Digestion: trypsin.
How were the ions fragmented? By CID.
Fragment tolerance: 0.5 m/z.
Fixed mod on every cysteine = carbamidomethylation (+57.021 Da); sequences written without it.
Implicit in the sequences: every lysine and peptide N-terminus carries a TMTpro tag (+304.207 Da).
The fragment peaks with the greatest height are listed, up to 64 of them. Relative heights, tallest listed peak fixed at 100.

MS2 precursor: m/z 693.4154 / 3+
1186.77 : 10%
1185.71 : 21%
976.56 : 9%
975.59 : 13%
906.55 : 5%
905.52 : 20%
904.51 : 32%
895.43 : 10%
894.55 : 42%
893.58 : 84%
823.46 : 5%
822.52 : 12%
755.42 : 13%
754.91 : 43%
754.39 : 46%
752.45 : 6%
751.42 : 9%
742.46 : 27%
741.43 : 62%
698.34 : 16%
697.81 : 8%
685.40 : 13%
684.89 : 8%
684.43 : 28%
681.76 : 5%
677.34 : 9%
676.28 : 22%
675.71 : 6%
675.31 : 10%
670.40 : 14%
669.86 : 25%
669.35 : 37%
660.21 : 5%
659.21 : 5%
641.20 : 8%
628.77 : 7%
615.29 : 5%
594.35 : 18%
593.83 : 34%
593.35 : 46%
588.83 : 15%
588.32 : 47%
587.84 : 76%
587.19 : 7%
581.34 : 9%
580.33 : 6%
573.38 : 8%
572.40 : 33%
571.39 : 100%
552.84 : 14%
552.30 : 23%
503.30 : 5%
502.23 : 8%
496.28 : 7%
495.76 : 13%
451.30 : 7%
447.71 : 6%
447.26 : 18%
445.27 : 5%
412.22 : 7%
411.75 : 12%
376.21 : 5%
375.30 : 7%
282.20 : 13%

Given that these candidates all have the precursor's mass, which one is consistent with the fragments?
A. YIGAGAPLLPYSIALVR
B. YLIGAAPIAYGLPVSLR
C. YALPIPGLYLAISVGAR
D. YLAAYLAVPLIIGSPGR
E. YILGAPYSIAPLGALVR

B, i.e. YLIGAAPIAYGLPVSLR. The matched b and y ions number 4 for A, 13 for B, 0 for C, 1 for D and 5 for E.

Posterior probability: 99%
Fragment matches: 375.30 y3, 411.75 b5++, 447.26 b6++, 495.76 b7++, 552.30 b8++, 571.39 y5, 572.40 y5 isotope, 581.34 b2, 587.84 b9++, 593.35 y11++, 628.77 y12++, 669.35 b10++, 684.43 y6, 698.34 b11++, 741.43 y7, 742.46 y7 isotope, 751.42 b4, 754.39 b12++, 822.52 b5, 823.46 b5 isotope, 893.58 b6, 894.55 b6 isotope, 904.51 y8, 905.52 y8 isotope, 975.59 y9, 976.56 y9 isotope, 1185.71 y11, 1186.77 y11 isotope